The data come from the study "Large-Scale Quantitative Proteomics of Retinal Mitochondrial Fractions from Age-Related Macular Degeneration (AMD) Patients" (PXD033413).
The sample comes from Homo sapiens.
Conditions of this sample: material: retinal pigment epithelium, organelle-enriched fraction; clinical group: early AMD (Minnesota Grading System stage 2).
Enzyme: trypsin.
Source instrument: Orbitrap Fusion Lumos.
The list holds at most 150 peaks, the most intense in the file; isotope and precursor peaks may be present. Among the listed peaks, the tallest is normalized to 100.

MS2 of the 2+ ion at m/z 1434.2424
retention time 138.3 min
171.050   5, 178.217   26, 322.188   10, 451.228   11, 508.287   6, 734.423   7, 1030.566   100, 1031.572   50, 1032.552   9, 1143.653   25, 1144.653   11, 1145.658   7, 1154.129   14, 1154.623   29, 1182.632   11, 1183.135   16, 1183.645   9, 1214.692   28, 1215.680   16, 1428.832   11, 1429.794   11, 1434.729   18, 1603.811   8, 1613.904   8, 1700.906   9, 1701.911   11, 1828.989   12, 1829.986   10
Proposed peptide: GGGGFGAGPGPGGLQSGQTIALPAQGLIEFR (prob. 0.90)
Formula: C127H199N37O39
Monoisotopic mass: 2866.4726 Da
Precursor mass error: -0.8 ppm
Cleavages seen: 12 of 30
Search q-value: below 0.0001
Protein: Transcriptional regulator protein Pur-beta (PURB, Q96QR8)
Location: 153-183
Organism: Homo sapiens
Measured neutral mass: 2866.470 Da
Residues the ladder does not order: G1-A7, P9-L14, G17-Q18, T19-I20, P23-Q25, G26-I28, F30-R31
Identified fragments: y9 = 1030.566; y9 isotope = 1031.572; y23 2+ isotope = 1154.623; y11 = 1214.692; y10 = 1143.653; y24 2+ isotope = 1183.135; y23 2+ = 1154.129; y17 = 1828.989; y10 isotope = 1144.653; y16 isotope = 1701.911; y24 2+ = 1182.632; y13 = 1428.832; y3 = 451.228; y17 isotope = 1829.986; y2 = 322.188; y16 = 1700.906; y24 2+ 2nd isotope = 1183.645; y15 = 1613.904; y6 = 734.423; y10 2nd isotope = 1145.658